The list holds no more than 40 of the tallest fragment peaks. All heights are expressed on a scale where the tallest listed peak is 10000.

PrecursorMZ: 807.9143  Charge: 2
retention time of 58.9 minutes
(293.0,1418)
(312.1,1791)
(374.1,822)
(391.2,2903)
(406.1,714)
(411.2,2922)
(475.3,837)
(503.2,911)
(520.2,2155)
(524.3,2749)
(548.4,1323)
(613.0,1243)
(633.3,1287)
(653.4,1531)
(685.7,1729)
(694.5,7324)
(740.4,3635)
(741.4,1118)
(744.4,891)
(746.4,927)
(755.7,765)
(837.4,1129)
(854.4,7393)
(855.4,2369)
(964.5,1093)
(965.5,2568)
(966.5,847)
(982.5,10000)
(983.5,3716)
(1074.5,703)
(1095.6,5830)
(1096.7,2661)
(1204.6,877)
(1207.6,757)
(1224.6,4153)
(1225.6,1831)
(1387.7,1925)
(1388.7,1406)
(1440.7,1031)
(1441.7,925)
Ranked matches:
1) NLYEIQNSEIVHR | 99%
Modified residues: none; Elemental formula: C70H111N21O23; Calculated mass: 1613.8162 Da; Intensity explained: 93%; Cleavages seen: 11 of 12; Source protein: Protein translocase subunit SecA (secA, Q601A7); Protein positions: 274-286; Stretches of unproven order: N1-L2
Marked peaks: y8 (982.5), y7 (854.4), y11^2 (694.5), y9 (1095.6), y10 (1224.6), y8 M+1 (983.5), y6 (740.4), y3 (411.2), b3 (391.2), y4 (524.3), y9 M+1 (1096.7), y8-17 (965.5), y7 M+1 (855.4), b4 (520.2), y11 (1387.7), y10 M+1 (1225.6), y2 (312.1), y5 (653.4), y11 M+1 (1388.7), y9^2 (548.4), b5 (633.3), y10^2 (613.0), y7-17 (837.4), y6 M+1 (741.4), y8-18 (964.5), b12 (1440.7), b12 M+1 (1441.7), b4-17 (503.2), b6-17 (744.4), b10 (1204.6), y8-17 M+1 (966.5), b3-17 (374.1), y10-17 (1207.6), b9-17 (1074.5)

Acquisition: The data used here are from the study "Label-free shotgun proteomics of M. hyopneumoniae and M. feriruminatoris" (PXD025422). The study's record names Mesomycoplasma hyopneumoniae 232 and Mycoplasma feriruminatoris. Washed cell pellets lysed in urea or SDS (FASP) buffer, reduced, alkylated, digested with Lys-C then trypsin, C18 desalted; nanoLC C18 120 min gradient on LTQ-Orbitrap Velos Pro, positive DDA top-20 CID. Recorded for this sample: strain: 232; material: cells; medium: Hayflick medium without glucose with 0.5% sodium pyruvate; time: 48 h growth. The proteins underwent trypsin digestion. How were the spectra acquired? On LTQ Orbitrap Velos, using CID. MS2 resolution: low (0.5 m/z tolerance).